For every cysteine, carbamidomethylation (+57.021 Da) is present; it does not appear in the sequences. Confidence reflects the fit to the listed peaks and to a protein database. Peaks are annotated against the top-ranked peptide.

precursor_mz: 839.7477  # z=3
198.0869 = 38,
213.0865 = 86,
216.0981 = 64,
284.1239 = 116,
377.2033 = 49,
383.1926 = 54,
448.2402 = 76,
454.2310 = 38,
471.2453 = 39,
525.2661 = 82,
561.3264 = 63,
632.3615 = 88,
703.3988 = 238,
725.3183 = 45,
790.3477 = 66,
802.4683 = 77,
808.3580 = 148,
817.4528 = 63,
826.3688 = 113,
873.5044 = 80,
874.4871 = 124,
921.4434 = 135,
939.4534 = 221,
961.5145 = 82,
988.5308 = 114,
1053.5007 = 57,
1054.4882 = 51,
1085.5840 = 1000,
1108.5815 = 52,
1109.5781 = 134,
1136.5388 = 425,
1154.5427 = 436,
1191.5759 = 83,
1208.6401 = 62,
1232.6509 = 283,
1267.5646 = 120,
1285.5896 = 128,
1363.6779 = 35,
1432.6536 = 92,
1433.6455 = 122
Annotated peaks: 377.2033 (y3 +TEK) | 448.2402 (y4 +A) | 561.3264 (y5 +I) | 632.3615 (y6 +A) | 703.3988 (y7 +A) | 802.4683 (y8 +V) | 873.5044 (y9 +A) | 988.5308 (y10 +D) | 1085.5840 (y11 +P) | 1232.6509 (y12 +F) | 725.3183 (b7) | 826.3688 (b8 +T) | 939.4534 (b9 +I) | 1053.5007 (b10 +N) | 1154.5427 (b11 +T) | 1285.5896 (b12 +M) | 1432.6536 (b13 +F) | 808.3580 (b8-H2O) | 921.4434 (b9-H2O) | 1136.5388 (b11-H2O) | 1267.5646 (b12-H2O) | 198.0869 (internal QS-H2O) | 213.0865 (internal PD) | 216.0981 (internal QS) | 284.1239 (internal PDA) | 383.1926 (internal PDAV) | 454.2310 (internal PDAVA) | 525.2661 (internal PDAVAA) | 1433.6455 (b13 13C)
Candidate peptides:
1. HSGLDQSTINTMFPDAVAAIATEK | 99%
Modified residues: none
Error: -0.2 ppm
Share of listed intensity explained: 85%
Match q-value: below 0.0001
Taxon: Sordaria macrospora
Neutral mass: 2516.221 Da
Order taken from the database: H1-S7, T22-K24

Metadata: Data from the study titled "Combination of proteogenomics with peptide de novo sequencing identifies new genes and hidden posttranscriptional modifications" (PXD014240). Sample from Sordaria macrospora. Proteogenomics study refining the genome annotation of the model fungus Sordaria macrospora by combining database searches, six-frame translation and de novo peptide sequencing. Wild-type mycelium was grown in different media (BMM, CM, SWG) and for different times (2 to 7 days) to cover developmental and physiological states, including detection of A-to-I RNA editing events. Digestion protease: trypsin.